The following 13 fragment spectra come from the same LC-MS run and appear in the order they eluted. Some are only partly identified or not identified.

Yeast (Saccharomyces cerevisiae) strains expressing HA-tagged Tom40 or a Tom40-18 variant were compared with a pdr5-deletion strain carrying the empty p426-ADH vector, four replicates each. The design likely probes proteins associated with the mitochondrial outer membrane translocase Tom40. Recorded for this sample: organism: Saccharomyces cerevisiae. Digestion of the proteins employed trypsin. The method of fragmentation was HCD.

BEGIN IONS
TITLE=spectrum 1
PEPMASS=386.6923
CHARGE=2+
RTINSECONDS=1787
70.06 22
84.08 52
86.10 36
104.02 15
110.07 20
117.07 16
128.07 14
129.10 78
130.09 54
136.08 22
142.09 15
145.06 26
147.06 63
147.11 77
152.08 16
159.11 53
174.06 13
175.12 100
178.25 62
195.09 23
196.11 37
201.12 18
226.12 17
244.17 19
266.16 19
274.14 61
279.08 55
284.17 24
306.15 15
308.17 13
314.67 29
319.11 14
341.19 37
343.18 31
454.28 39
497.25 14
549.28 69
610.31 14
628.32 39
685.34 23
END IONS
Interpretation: SGC[+71.0371]LGHK (highly likely)
Fragment ions: 129.10 = y1-H2O+, 147.11 = y1+, 130.09 = y1-NH3+, 84.08 = imm. K-NH3, 628.32 = y5+, 454.28 = y4+, 341.19 = y3+, 86.10 = imm. L/I, 343.18 = y6++, 314.67 = y5++, 145.06 = b2+, 284.17 = y2+, 685.34 = y6+, 110.07 = imm. H, 266.16 = y2-H2O+, 117.07 = a2+, 306.15 = y5-NH3++, 319.11 = b3+, 308.17 = internal LGH

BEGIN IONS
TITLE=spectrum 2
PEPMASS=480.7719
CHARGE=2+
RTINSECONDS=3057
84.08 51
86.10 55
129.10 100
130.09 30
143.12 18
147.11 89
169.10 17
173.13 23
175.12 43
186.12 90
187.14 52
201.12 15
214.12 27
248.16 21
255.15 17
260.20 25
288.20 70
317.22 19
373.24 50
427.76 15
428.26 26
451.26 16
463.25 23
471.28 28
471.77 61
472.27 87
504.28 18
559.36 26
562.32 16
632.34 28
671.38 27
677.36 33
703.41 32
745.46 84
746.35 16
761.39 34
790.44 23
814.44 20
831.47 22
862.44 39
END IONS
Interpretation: (ac)-KLDSNITK (about even) / K(ac)LDSNITK (less likely)
Same sequence; the site is what is uncertain.
Fragment ions, assuming the first: 129.10 = y1-H2O+, 147.11 = y1+, 472.27 = parent-NH3++, 471.77 = parent-H2O++, 86.10 = imm. L/I, 84.08 = imm. K-NH3, 677.36 = y6+, 130.09 = y1-NH3+, 790.44 = y7+, 248.16 = y2+, 814.44 = b7+, 143.12 = a1+, 562.32 = y5+

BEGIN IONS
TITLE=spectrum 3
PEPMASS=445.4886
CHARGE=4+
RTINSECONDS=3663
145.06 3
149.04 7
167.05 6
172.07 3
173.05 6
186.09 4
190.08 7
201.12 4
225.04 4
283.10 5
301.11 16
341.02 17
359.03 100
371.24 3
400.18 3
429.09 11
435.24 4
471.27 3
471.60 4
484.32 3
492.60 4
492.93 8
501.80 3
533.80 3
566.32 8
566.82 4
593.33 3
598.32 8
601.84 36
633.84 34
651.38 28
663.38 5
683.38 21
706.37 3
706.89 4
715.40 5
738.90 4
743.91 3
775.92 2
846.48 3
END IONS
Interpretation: LNGEVAER(me)PQHLVM(ox)R (less likely) / LNGEVAERPQHLVM(ox)R(me) (less likely)
Same sequence; the site is what is uncertain.
Fragment ions, assuming the first: 601.84 = y10-CH4SO++, 633.84 = y10++, 651.38 = y11-CH4SO++, 683.38 = y11++, 598.32 = y9++, 566.32 = y9-CH4SO++, 738.90 = y12-H2O++, 533.80 = y8++, 501.80 = y8-CH4SO++

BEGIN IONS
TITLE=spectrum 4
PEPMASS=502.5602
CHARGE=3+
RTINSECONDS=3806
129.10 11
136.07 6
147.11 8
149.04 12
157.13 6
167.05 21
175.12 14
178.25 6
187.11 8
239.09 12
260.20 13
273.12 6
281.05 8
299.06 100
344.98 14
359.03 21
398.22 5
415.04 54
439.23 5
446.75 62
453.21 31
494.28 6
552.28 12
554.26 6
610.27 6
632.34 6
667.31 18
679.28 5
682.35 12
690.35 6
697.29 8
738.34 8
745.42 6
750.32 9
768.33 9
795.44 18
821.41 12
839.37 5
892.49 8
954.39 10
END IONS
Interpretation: (ac)-FPHGESAADVYDR (about even)
Fragment ions: 453.21 = y3+, 667.31 = y5+, 175.12 = y1+, 552.28 = y4+, 954.39 = b9+, 768.33 = b7+, 750.32 = b7-H2O+, 697.29 = b6+, 738.34 = y6+, 610.27 = b5+, 136.07 = imm. Y, 273.12 = y2-NH3+, 839.37 = b8+, 679.28 = b6-H2O+

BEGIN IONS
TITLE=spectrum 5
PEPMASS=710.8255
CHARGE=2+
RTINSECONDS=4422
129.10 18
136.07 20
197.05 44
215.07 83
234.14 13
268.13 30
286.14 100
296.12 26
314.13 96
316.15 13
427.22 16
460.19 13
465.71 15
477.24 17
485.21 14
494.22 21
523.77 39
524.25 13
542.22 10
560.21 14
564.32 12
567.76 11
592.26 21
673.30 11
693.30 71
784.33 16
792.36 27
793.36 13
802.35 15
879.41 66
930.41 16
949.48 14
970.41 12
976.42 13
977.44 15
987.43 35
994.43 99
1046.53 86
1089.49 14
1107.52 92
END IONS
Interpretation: (ac)-DGVLDSVTDQDSK (more likely than not)
Fragment ions: 286.14 = a3+, 994.43 = y9+, 314.13 = b3+, 1107.52 = y10+, 215.07 = b2+, 693.30 = y6+, 879.41 = y8+, 197.05 = b2-H2O+, 792.36 = y7+, 296.12 = b3-H2O+, 592.26 = y5+, 129.10 = y1-H2O+, 477.24 = y4+, 427.22 = b4+, 1089.49 = y10-H2O+, 234.14 = y2+, 976.42 = y9-H2O+

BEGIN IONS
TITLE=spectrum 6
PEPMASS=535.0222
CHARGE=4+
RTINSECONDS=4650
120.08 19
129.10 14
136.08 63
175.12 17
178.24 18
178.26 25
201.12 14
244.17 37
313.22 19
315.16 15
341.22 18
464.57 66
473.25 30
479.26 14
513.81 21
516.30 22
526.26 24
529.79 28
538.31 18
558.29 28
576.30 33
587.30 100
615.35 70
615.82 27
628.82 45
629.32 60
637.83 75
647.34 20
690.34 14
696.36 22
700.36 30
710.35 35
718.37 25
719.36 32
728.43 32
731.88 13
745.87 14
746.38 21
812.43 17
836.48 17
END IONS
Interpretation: none found

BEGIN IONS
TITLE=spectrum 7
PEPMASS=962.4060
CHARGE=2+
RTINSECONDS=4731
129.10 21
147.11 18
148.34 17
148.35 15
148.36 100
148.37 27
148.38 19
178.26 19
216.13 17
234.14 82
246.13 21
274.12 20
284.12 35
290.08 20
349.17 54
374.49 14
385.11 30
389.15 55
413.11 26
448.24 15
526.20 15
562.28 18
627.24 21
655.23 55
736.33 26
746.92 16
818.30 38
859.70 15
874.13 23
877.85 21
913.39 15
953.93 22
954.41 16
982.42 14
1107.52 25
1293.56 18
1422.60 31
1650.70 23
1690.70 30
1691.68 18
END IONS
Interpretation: VC(pam)DIEYEQLC(pam)NVDSK plus an aluminium ion in place of three protons (+23.958 Da), site not determined (about even)
Fragment ions: 234.14 = y2+, 655.23 = b5+, 389.15 = b3+, 349.17 = y3+, 818.30 = b6+, 1422.60 = y11+, 1690.70 = b13+, 736.33 = y6+, 1650.70 = y13+, 129.10 = y1-H2O+, 627.24 = a5+, 246.13 = a2+, 274.12 = b2+, 290.08 = internal C[+71.0371]D, 147.11 = y1+, 562.28 = y5+, 216.13 = y2-H2O+, 448.24 = y4+

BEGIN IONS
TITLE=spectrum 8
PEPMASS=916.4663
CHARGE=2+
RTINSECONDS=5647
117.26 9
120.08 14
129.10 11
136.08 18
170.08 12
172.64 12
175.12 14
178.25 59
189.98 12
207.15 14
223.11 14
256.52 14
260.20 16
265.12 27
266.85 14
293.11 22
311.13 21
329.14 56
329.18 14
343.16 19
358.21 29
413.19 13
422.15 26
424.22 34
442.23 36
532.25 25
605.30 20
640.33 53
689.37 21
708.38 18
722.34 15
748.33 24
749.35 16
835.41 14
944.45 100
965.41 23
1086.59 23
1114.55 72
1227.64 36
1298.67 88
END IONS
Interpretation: [+42.0106]-ANTLYLGLPVSEC[+71.0371]PNK (about even)
Fragment ions: 944.45 = y8+, 1114.55 = y10+, 329.14 = b3+, 1227.64 = y11+, 442.23 = b4+, 424.22 = b4-H2O+, 358.21 = y3+, 532.25 = y4+, 748.33 = y6+, 311.13 = b3-H2O+, 605.30 = b5+, 136.08 = imm. Y, 329.18 = internal NTL, 129.10 = y1-H2O+

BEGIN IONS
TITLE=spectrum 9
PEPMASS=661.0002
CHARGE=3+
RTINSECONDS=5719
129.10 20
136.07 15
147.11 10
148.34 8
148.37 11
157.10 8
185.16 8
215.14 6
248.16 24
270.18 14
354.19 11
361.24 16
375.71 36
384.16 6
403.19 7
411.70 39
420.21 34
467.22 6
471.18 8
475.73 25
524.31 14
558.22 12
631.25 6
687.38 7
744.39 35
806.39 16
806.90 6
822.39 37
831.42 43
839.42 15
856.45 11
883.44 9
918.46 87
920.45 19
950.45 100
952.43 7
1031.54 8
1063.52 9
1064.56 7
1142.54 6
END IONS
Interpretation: GVLVSLNDQISSGYYITK with an aluminium ion in place of three protons (+23.958 Da) (unlocalised) (highly likely)
Fragment ions: 950.45 = b9+, 918.46 = y8+, 831.42 = y7+, 822.39 = b8+, 744.39 = y6+, 248.16 = y2+, 129.10 = a2+, 361.24 = y3+, 136.07 = imm. Y, 270.18 = b3+, 524.31 = y4+, 147.11 = y1+, 157.10 = b2+, 1031.54 = y9+, 215.14 = internal IT, 384.16 = internal GYY

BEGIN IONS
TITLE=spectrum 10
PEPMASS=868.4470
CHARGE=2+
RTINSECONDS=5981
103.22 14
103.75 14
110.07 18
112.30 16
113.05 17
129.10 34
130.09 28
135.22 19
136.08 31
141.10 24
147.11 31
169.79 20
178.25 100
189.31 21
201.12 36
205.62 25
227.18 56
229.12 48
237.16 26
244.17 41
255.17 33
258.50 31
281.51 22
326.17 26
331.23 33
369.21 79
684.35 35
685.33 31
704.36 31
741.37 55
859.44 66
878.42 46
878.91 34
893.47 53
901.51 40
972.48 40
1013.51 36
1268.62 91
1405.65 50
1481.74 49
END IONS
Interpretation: (ac)-VLNVDDHNLVEDLAK (about even)
Fragment ions: 1268.62 = y11+, 369.21 = b3+, 859.44 = parent-H2O++, 227.18 = a2+, 741.37 = y13++, 1405.65 = b12+, 1481.74 = y13+, 229.12 = internal VE, 901.51 = y8+, 201.12 = y2-NH3+, 684.35 = y12++, 129.10 = y1-H2O+, 255.17 = b2+, 331.23 = y3+, 147.11 = y1+, 130.09 = y1-NH3+, 237.16 = b2-H2O+, 110.07 = imm. H

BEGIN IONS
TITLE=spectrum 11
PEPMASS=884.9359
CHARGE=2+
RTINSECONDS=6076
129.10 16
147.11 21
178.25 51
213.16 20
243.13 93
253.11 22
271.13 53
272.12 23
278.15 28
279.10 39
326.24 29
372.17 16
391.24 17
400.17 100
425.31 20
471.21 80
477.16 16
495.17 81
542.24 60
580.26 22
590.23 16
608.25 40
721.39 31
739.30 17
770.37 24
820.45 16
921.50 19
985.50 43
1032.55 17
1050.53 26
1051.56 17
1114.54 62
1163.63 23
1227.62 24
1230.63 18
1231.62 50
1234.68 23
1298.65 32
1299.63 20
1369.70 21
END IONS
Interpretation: (ac)-DIEAALETYNLM(ox)SLK (highly likely)
Fragment ions: 400.17 = b3+, 243.13 = a2+, 471.21 = b4+, 1114.54 = y9+, 542.24 = b5+, 271.13 = b2+, 985.50 = y8+, 1298.65 = y11+, 721.39 = y6+, 1227.62 = y10+, 272.12 = internal EAA, 1163.63 = y10-CH4SO+, 253.11 = b2-H2O+, 1369.70 = y12+, 147.11 = y1+, 921.50 = y8-CH4SO+, 372.17 = a3+, 129.10 = y1-H2O+, 820.45 = y7-CH4SO+

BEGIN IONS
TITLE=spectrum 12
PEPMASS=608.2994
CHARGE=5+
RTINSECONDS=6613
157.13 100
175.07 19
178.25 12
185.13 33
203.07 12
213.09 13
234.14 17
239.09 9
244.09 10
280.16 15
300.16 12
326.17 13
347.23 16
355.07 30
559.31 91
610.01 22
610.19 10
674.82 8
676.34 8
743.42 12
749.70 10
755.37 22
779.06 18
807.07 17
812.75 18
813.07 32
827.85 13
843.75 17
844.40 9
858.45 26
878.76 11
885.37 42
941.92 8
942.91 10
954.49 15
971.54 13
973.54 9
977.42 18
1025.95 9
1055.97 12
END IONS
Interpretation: AIDSSQTAGYHVDLTIQDLLDAIPDISK + a calcium ion in place of two protons (+37.947 Da) (site open) (about even)
Fragment ions: 157.13 = a2+, 559.31 = y5+, 185.13 = b2+, 813.07 = y22+++ iso1, 858.45 = y8+, 755.37 = y20+++, 175.07 = internal SS, 977.42 = b18++, 779.06 = y21+++, 812.75 = y22+++, 234.14 = y2+, 347.23 = y3+, 280.16 = y5++, 213.09 = internal PD, 326.17 = internal IPD, 971.54 = y9+, 203.07 = internal DS, 743.42 = y7+, 300.16 = b3+, 244.09 = internal QD

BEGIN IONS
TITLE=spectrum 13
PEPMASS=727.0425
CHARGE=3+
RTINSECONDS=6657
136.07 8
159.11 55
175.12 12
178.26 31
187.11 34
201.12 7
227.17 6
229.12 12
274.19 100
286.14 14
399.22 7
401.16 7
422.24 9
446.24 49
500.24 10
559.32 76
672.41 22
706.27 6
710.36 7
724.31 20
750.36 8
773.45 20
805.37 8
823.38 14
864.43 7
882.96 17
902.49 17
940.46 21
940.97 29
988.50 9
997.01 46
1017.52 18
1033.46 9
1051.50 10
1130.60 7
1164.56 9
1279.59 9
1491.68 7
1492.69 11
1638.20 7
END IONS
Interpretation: SVIDGLDVLDLDETILGDVR with a sodium ion in place of a proton (+21.982 Da); the site is not settled (highly likely)
Fragment ions: 274.19 = y2+, 559.32 = y5+, 159.11 = a2+, 446.24 = y4+, 997.01 = y18++, 187.11 = b2+, 940.97 = y17++ iso1, 672.41 = y6+, 940.46 = y17++, 773.45 = y7+, 1017.52 = y9+, 902.49 = y8+, 882.96 = y16++, 286.14 = internal IDG, 229.12 = internal ID, 175.12 = y1+, 988.50 = y18-NH3++, 399.22 = internal IDGL, 201.12 = internal ID-CO, 1130.60 = y10+, 227.17 = internal IL